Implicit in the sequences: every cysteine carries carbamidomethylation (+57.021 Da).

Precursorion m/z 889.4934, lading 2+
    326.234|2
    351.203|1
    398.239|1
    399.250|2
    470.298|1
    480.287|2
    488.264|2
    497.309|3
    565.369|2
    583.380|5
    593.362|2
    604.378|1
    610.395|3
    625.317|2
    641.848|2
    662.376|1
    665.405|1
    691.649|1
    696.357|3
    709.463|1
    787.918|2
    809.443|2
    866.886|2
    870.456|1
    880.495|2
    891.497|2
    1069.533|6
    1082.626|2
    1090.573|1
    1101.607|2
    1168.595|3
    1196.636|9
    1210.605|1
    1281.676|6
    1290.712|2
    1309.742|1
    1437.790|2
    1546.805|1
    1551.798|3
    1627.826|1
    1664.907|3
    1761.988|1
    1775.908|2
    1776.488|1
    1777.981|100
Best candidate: no reliable match
Observed mass: 1776.972 Da

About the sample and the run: Source species: Homo sapiens. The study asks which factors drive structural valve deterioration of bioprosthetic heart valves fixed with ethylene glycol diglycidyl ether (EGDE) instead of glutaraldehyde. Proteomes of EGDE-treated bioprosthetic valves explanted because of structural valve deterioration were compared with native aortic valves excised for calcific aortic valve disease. Proteins were proteolysed with trypsin. MS instrument: maXis.